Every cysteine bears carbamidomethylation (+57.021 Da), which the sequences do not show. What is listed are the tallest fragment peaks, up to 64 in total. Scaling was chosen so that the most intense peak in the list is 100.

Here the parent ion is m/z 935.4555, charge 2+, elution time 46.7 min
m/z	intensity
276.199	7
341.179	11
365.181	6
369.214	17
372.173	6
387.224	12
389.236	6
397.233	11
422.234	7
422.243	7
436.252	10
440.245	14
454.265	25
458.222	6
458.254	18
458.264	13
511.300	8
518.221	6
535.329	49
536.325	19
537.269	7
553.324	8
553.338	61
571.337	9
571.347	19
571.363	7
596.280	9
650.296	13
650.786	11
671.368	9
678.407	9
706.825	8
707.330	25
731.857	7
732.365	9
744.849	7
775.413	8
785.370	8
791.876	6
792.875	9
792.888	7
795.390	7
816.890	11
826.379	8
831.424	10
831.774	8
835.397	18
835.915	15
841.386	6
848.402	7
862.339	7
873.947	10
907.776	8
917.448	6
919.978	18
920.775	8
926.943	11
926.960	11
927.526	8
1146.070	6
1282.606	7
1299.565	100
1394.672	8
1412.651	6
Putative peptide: TVSVALPEDFCNDFKK (fairly high)
Mods: only the fixed ones
Precursor mass error: -0.7 ppm
Explained intensity: 37%
Backbone bonds with an ion: 5 of 15
Source protein: Uncharacterized protein (NEF87_003476, A0ABY6HX84)
Species: Candidatus Lokiarchaeum
Assigned peaks: b4-H2O at 369.214, b4 at 387.224, b5-H2O at 440.245, b5 at 458.264, b6-H2O at 553.338, b6 at 571.347, y10++ at 650.296, y11++ at 706.825, y13++ at 791.876, y14-H2O++ at 826.379, y14++ at 835.397, parent-NH3++ at 926.943, y10 at 1299.565, y11 at 1412.651

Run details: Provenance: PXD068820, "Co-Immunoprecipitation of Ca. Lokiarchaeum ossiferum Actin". Derived from Candidatus Lokiarchaeum ossiferum. Recorded for this sample: material: formaldehyde-crosslinked cell lysate; treatment: IgG beads (control); extract: immunoprecipitation, on-bead digest. enzyme=trypsin. Instrument of acquisition: timsTOF HT.